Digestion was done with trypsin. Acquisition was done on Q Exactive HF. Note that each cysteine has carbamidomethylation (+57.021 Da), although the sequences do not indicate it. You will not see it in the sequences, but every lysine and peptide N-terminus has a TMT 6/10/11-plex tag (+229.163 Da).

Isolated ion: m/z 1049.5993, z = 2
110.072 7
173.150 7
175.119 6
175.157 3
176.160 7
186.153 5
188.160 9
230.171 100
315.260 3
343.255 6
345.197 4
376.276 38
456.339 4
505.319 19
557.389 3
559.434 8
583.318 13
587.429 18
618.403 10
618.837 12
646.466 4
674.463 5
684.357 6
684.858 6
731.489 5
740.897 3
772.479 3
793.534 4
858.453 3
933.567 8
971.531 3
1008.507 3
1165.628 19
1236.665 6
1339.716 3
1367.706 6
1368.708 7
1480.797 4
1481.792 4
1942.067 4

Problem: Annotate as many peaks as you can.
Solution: 230.171: intact tag; 376.276: y1; 505.319: y2; 559.434: a1; 583.318: b6(2+); 587.429: b1; 618.403: y3; 618.837: b7(2+); 646.466: a2; 674.463: b2; 684.357: b8(2+); 684.858: b8(2+)+i; 731.489: y4; 740.897: b9(2+); 793.534: a3; 933.567: y6; 1165.628: b6; 1236.665: b7; 1339.716: a8; 1367.706: b8; 1368.708: b8+i; 1480.797: b9; 1481.792: b9+i

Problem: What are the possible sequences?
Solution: KSFNDDAMLIEK
Probability: 0.99

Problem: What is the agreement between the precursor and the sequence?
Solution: The deviation from the calculated m/z of 1049.5947 is +4.4 ppm.